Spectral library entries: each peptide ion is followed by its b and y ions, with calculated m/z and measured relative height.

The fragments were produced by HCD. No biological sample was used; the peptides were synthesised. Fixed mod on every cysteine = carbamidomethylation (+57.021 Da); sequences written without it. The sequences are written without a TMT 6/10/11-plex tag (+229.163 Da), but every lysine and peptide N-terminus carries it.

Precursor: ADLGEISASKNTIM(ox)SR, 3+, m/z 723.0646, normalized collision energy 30
* 416.234 / 1.00 <b2>
* 715.382 / 1.00 <b5>
* 876.480 / 1.00 <y14²⁺>
* 880.004 / 0.50 <b13²⁺>

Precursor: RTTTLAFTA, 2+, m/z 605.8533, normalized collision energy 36
* 437.271 / 1.00 <b6²⁺>
* 510.806 / 0.83 <b7²⁺>
* 191.103 / 0.52 <y2>
* 561.329 / 0.43 <b8²⁺>
* 873.536 / 0.42 <b6>
* 401.753 / 0.27 <b5²⁺>
* 1020.604 / 0.18 <b7>
* 802.498 / 0.14 <b5>
* 345.211 / 0.07 <b4²⁺>
* 338.171 / 0.05 <y3>
* 386.271 / 0.04 <b1>
* 689.414 / 0.04 <b4>
* 487.319 / 0.01 <b2>

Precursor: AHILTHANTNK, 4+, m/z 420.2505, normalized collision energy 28
* 438.266 / 1.00 <b2>
* 376.276 / 0.65 <y1>
* 490.319 / 0.41 <y2>
* 363.212 / 0.38 <b8³⁺>
* 451.774 / 0.30 <b6²⁺>
* 219.637 / 0.25 <b2²⁺>
* 591.366 / 0.25 <y3>
* 564.322 / 0.22 <y8²⁺>
* 544.314 / 0.17 <b8²⁺>
* 487.293 / 0.15 <b7²⁺>
* 705.409 / 0.14 <y4>
* 301.207 / 0.12 <b1>
* 301.518 / 0.12 <b6³⁺>
* 457.256 / 0.12 <y6²⁺>
* 276.179 / 0.11 <b3²⁺>
* 325.198 / 0.10 <b7³⁺>
* 507.780 / 0.10 <y7²⁺>
* 765.482 / 0.10 <b5>
* 664.434 / 0.09 <b4>
* 620.864 / 0.08 <y9²⁺>
* 776.446 / 0.08 <y5>
* 396.894 / 0.07 <b9³⁺>
* 332.721 / 0.05 <b4²⁺>
* 594.838 / 0.04 <b9²⁺>

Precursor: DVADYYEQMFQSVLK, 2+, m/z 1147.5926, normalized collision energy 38
* 630.330 / 1.00 <b4>
* 376.276 / 0.56 <y1>
* 345.197 / 0.53 <b1>
* 489.360 / 0.38 <y2>
* 793.393 / 0.33 <b5>
* 444.266 / 0.27 <b2>
* 675.460 / 0.26 <y4>
* 515.303 / 0.18 <b3>
* 956.456 / 0.18 <b6>
* 1085.499 / 0.18 <b7>
* 1213.557 / 0.16 <b8>
* 950.587 / 0.14 <y6>
* 588.428 / 0.13 <y3>
* 803.519 / 0.13 <y5>
* 1081.628 / 0.09 <y7>
* 1344.598 / 0.08 <b9>
* 1209.686 / 0.05 <y8>
* 1338.729 / 0.05 <y9>
* 1501.792 / 0.03 <y10>
* 1491.666 / 0.02 <b10>
* 1619.725 / 0.02 <b11>
* 1664.856 / 0.02 <y11>
* 1706.757 / 0.01 <b12>

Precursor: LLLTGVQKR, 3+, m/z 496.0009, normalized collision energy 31
* 656.442 / 1.00 <b8²⁺>
* 572.374 / 0.81 <y8²⁺>
* 727.492 / 0.81 <b5>
* 175.119 / 0.78 <y1>
* 456.338 / 0.44 <b2>
* 569.422 / 0.40 <b3>
* 343.254 / 0.37 <b1>
* 515.832 / 0.31 <y7²⁺>
* 826.560 / 0.24 <b6>
* 670.470 / 0.20 <b4>
* 459.290 / 0.17 <y6²⁺>
* 917.573 / 0.15 <y6>
* 408.766 / 0.11 <y5²⁺>
* 660.435 / 0.08 <y3>
* 1030.657 / 0.07 <y7>
* 380.256 / 0.06 <y4²⁺>
* 266.692 / 0.05 <y2²⁺>
* 954.619 / 0.05 <b7>
* 330.721 / 0.04 <y3²⁺>

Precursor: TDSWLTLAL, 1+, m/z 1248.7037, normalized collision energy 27
* 1117.609 / 1.00 <b8>
* 933.488 / 0.67 <b6>
* 1046.572 / 0.60 <b7>
* 832.440 / 0.58 <b5>
* 719.356 / 0.36 <b4>
* 446.245 / 0.30 <b2>
* 533.277 / 0.15 <b3>

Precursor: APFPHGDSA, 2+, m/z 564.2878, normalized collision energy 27
* 476.248 / 1.00 <b7²⁺>
* 545.328 / 0.89 <b3>
* 390.224 / 0.68 <b5²⁺>
* 519.764 / 0.61 <b8²⁺>
* 418.734 / 0.35 <b6²⁺>
* 583.247 / 0.33 <y6>
* 301.207 / 0.15 <b1>
* 779.440 / 0.14 <b5>
* 486.194 / 0.09 <y5>
* 642.381 / 0.08 <b4>
* 827.368 / 0.07 <y8>
* 177.087 / 0.05 <y2>
* 398.260 / 0.03 <b2>
* 349.135 / 0.02 <y4>

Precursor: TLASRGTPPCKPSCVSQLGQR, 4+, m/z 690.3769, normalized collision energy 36
* 921.979 / 1.00 <y14²⁺>
* 1131.557 / 0.76 <y10>
* 614.989 / 0.61 <y14³⁺>
* 762.741 / 0.61 <b17³⁺>
* 873.453 / 0.61 <y13²⁺>
* 175.119 / 0.60 <y1>
* 543.317 / 0.56 <b11³⁺>
* 862.130 / 0.50 <b20³⁺>
* 379.740 / 0.44 <b5²⁺>
* 688.374 / 0.35 <y6>
* 1001.014 / 0.34 <y16²⁺>
* 658.022 / 0.29 <b14³⁺>
* 800.436 / 0.29 <b18³⁺>
* 819.443 / 0.29 <b19³⁺>
* 458.774 / 0.27 <b7²⁺>
* 720.055 / 0.26 <b16³⁺>
* 515.339 / 0.24 <b3>
* 787.442 / 0.18 <y7>
* 602.371 / 0.16 <b4>
* 360.199 / 0.15 <y3>
* 444.302 / 0.15 <b2>
* 947.473 / 0.15 <y8>
* 331.218 / 0.13 <b1>
* 604.678 / 0.13 <b13³⁺>
* 810.097 / 0.13 <y20³⁺>
* 824.927 / 0.13 <y12²⁺>
* 972.503 / 0.13 <y15²⁺>
* 1034.505 / 0.13 <y9>
* 473.283 / 0.11 <y4>
* 744.911 / 0.11 <y11²⁺>
* 601.342 / 0.10 <y5>
* 814.471 / 0.10 <b11²⁺>
* 408.250 / 0.08 <b6²⁺>
* 772.402 / 0.08 <y19³⁺>
* 582.638 / 0.06 <y13³⁺>
* 635.842 / 0.06 <b10²⁺>
* 748.723 / 0.06 <y18³⁺>
* 1214.641 / 0.06 <y20²⁺>
* 566.282 / 0.05 <y10²⁺>
* 1079.579 / 0.05 <b16²⁺>
* 1143.609 / 0.05 <b17²⁺>
* 303.178 / 0.03 <y2>
* 507.301 / 0.03 <b8²⁺>
* 575.668 / 0.03 <b12³⁺>
* 555.827 / 0.02 <b9²⁺>

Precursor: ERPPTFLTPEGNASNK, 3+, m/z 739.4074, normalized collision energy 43
* 577.351 / 1.00 <y3>
* 376.276 / 0.70 <y1>
* 490.319 / 0.59 <y2>
* 479.271 / 0.52 <b6²⁺>
* 515.314 / 0.46 <b2>
* 819.452 / 0.40 <y6>
* 648.388 / 0.39 <y4>
* 535.813 / 0.32 <b7²⁺>
* 1045.548 / 0.32 <y8>
* 359.213 / 0.27 <b1>
* 405.737 / 0.25 <b5²⁺>
* 586.337 / 0.19 <b8²⁺>
* 957.536 / 0.19 <b6>
* 948.495 / 0.18 <y7>
* 762.431 / 0.16 <y5>
* 699.385 / 0.12 <b10²⁺>
* 784.917 / 0.11 <b12²⁺>
* 810.467 / 0.11 <b5>
* 1171.667 / 0.08 <b8>
* 1070.620 / 0.07 <b7>
* 727.896 / 0.05 <b11²⁺>
* 634.864 / 0.04 <b9²⁺>
* 258.161 / 0.03 <b2²⁺>
* 306.687 / 0.03 <b3²⁺>
* 355.213 / 0.03 <b4²⁺>

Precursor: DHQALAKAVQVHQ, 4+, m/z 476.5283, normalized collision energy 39
* 305.661 / 1.00 <b3²⁺>
* 482.256 / 0.93 <b2>
* 345.197 / 0.75 <b1>
* 341.180 / 0.60 <b4²⁺>
* 284.135 / 0.49 <y2>
* 408.248 / 0.29 <b7³⁺>
* 147.076 / 0.26 <y1>
* 431.933 / 0.26 <y10³⁺>
* 241.632 / 0.21 <b2²⁺>
* 647.396 / 0.12 <y10²⁺>
* 397.722 / 0.10 <b5²⁺>
* 610.315 / 0.10 <b3>
* 696.922 / 0.10 <b9²⁺>
* 611.869 / 0.09 <b7²⁺>
* 681.352 / 0.09 <b4>
* 555.335 / 0.08 <y8²⁺>
* 760.951 / 0.08 <b10²⁺>
* 383.204 / 0.06 <y3>
* 433.240 / 0.04 <b6²⁺>
* 519.817 / 0.03 <y7²⁺>
* 464.950 / 0.02 <b9³⁺>
* 794.436 / 0.01 <b5>
* 865.473 / 0.01 <b6>

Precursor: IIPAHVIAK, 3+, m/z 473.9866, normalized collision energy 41
* 624.428 / 1.00 <b4>
* 456.338 / 0.60 <b2>
* 560.397 / 0.44 <y3>
* 447.313 / 0.43 <y2>
* 343.254 / 0.31 <b1>
* 376.276 / 0.23 <y1>
* 659.465 / 0.14 <y4>
* 381.247 / 0.11 <b5²⁺>
* 553.391 / 0.11 <b3>
* 761.487 / 0.03 <b5>
* 430.781 / 0.01 <b6²⁺>

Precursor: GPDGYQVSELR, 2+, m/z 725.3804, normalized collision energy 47
* 175.119 / 1.00 <y1>
* 288.203 / 0.72 <y2>
* 499.271 / 0.47 <b3>
* 556.293 / 0.42 <b4>
* 287.192 / 0.36 <b1>
* 719.356 / 0.17 <b5>
* 951.489 / 0.12 <y8>
* 847.415 / 0.11 <b6>
* 504.278 / 0.05 <y4>
* 417.246 / 0.03 <y3>
* 603.346 / 0.03 <y5>
* 384.244 / 0.02 <b2>
* 946.483 / 0.02 <b7>
* 731.405 / 0.01 <y6>

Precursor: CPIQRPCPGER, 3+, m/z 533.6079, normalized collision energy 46
* 390.201 / 1.00 <b1>
* 175.119 / 0.77 <y1>
* 715.319 / 0.66 <y6>
* 458.236 / 0.36 <y4>
* 600.338 / 0.26 <b3>
* 605.311 / 0.15 <y10²⁺>
* 487.254 / 0.09 <b2>
* 728.396 / 0.09 <b4>
* 571.294 / 0.08 <b7²⁺>
* 618.266 / 0.07 <y5>
* 361.183 / 0.04 <y3>
* 648.331 / 0.04 <b9²⁺>
* 304.162 / 0.03 <y2>
* 442.752 / 0.03 <b5²⁺>
* 712.852 / 0.03 <b10²⁺>
* 358.163 / 0.02 <y6²⁺>
* 500.243 / 0.02 <y8²⁺>
* 556.785 / 0.02 <y9²⁺>
* 229.622 / 0.01 <y4²⁺>
* 491.279 / 0.01 <b6²⁺>

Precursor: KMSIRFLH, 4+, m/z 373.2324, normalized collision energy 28
* 445.618 / 1.00 <b7³⁺>
* 156.077 / 0.83 <y1>
* 358.900 / 0.53 <b5³⁺>
* 407.923 / 0.42 <b6³⁺>
* 403.254 / 0.32 <b3²⁺>
* 294.218 / 0.12 <b1²⁺>
* 359.738 / 0.08 <b2²⁺>
* 459.796 / 0.07 <b4²⁺>
* 416.229 / 0.05 <y3>
* 269.161 / 0.04 <y2>
* 386.727 / 0.02 <y6²⁺>
* 537.847 / 0.02 <b5²⁺>
* 572.330 / 0.02 <y4>
* 611.381 / 0.02 <b6²⁺>